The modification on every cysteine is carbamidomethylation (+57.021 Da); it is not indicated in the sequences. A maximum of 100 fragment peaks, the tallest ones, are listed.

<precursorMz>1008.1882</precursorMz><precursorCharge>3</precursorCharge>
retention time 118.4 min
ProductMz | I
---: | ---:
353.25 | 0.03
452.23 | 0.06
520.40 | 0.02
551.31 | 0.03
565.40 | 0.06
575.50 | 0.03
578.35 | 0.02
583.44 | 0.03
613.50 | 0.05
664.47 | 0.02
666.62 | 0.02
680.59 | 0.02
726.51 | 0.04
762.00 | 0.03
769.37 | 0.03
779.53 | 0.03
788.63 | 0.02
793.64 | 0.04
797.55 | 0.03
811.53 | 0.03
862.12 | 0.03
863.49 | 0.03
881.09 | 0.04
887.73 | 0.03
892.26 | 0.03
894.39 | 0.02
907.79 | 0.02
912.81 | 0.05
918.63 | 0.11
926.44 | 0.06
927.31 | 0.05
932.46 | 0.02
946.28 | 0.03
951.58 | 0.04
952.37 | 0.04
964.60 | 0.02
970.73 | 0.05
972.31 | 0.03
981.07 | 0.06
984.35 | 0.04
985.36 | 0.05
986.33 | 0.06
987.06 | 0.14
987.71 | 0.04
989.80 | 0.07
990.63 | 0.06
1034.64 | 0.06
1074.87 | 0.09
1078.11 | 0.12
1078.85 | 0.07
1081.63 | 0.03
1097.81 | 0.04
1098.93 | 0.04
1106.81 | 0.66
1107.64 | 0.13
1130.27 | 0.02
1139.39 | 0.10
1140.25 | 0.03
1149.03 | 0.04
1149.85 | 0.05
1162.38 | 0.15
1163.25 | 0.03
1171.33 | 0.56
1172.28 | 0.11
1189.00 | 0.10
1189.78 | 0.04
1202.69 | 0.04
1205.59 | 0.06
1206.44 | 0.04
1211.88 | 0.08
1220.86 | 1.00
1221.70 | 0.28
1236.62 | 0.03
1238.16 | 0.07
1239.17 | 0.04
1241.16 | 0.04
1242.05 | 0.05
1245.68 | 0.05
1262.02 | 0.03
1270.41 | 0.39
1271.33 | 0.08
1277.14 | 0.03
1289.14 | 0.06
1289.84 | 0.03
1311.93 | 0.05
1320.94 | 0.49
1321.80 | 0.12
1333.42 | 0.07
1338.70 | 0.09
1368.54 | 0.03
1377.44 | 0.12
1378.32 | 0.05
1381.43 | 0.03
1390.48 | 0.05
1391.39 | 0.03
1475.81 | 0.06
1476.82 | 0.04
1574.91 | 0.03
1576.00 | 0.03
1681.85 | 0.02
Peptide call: IGVLTVVEGSTDEEAARDVAM(ox)HIAAINPK [high]
Modifications: oxidation on M21 | Formula: C129H216N36O45S | Calculated mass: 3021.5441 Da | Matched intensity: 51% | Bond coverage: 17 of 28 | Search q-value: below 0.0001 | Protein's organism: Staphylococcus aureus | Measured neutral mass: 3021.543 Da | Residues the ladder does not order: I1-V3, T11-D12, A16-V19, A20-M21, A25-K29
Peak annotations: 613.50 = y6, 863.49 = y8 +HI, 1081.63 = y10 +AM(ox), 762.00 = y14^2, 797.55 = y15^2 +A, 862.12 = y16^2 +E, 926.44 = y17^2 +E, 1034.64 = y19^2 +TD, 1078.11 = y20^2 +S, 1106.81 = y21^2 +G, 1171.33 = y22^2 +E, 1220.86 = y23^2 +V, 1270.41 = y24^2 +V, 1320.94 = y25^2 +T, 1377.44 = y26^2 +L, 918.63 = y26^3, 583.44 = b6, 811.53 = b8 +VE, 1149.03 = b22^2, 1205.59 = b23^2 +I, 1241.16 = b24^2 +A, 1211.88 = y23-H2O^2, 565.40 = b6-H2O, 664.47 = b7-H2O

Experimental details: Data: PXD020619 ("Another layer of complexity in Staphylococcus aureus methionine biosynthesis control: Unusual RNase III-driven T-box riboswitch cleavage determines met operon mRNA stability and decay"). The biological material was derived from Staphylococcus aureus subsp. aureus str. Newman. Sample conditions: strain: Newman; material: cells; medium: chemically defined medium without methionine; treatment: methionine addition after methionine deprivation; dose: 10 mM methionine; time: 60 min after methionine addition; method: Orbitrap Elite, label-free. Peptides were produced with trypsin as the protease. Fragmented by CID. The fragment scans are low resolution (about ±0.5 m/z).